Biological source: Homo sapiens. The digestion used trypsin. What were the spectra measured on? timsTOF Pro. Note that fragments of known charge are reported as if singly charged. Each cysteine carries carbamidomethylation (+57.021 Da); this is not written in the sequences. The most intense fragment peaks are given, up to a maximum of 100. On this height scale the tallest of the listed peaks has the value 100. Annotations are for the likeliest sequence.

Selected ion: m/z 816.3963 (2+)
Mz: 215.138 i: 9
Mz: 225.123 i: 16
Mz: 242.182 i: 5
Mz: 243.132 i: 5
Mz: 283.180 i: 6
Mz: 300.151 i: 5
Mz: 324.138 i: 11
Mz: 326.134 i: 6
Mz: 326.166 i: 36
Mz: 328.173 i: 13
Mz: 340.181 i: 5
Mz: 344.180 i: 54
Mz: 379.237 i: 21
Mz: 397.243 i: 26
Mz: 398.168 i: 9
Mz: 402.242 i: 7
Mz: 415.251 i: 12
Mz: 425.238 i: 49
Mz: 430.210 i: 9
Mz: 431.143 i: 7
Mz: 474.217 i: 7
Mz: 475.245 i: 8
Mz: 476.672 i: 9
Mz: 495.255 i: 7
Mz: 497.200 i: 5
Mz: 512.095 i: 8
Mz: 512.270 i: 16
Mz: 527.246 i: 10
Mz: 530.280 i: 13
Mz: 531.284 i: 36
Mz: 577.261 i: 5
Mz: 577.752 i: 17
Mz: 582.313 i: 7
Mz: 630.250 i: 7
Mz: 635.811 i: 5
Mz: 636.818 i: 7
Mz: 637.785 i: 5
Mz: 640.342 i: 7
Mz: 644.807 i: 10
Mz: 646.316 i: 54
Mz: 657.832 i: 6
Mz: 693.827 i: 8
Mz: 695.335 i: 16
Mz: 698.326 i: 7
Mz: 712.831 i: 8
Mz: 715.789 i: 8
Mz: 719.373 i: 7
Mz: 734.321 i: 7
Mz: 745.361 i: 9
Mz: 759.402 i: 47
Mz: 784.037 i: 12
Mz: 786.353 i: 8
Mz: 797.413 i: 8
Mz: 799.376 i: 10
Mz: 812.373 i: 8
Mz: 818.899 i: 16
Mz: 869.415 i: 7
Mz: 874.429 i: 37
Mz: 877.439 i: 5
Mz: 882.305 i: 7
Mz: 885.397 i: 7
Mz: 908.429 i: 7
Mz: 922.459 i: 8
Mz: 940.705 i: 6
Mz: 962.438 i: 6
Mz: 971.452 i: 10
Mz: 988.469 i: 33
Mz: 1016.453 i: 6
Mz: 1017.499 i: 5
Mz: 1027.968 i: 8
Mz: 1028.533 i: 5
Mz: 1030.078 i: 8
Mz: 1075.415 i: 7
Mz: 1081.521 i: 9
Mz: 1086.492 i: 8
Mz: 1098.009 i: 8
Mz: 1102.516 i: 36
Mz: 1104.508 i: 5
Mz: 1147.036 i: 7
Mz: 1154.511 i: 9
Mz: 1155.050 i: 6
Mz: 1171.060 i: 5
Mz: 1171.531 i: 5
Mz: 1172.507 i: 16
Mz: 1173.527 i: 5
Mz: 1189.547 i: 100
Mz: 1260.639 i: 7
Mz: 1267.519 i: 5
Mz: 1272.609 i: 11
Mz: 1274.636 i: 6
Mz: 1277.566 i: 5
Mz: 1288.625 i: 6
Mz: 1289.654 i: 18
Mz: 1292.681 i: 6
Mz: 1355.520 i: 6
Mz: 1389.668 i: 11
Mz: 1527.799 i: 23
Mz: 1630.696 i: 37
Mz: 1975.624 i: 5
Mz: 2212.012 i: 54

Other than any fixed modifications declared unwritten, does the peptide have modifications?
Yes. What should be reported: deamidation on N10.

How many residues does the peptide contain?
Length: 15 residues.

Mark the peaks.
402.242,y4
531.284,y5
646.316,y6
759.402,y7
874.429,y8
988.469,y9
1102.516,y10
1189.547,y11
1288.625,y12
644.807,y12(2+)
1389.668,y13
695.335,y13(2+)
243.132,b2
344.180,b3
530.280,b5
971.452,y9-17
1171.531,y11-18
1172.507,y11-17
635.811,y12-18(2+)
225.123,b2-18
326.166,b3-18
425.238,b4-18
512.270,b5-18
215.138,a2

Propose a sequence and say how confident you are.
ELTVSNNDIN(deam)EAGVR [99%]

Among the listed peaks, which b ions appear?
b2, b3 and b5.

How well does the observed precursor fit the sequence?
Expected m/z 816.3972; deviation -1.1 ppm.

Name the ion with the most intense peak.
m/z 1189.547 represents y11, namely the last 11 residues (SNNDINEAGVR), charge 1+.

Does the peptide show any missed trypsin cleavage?
No, none.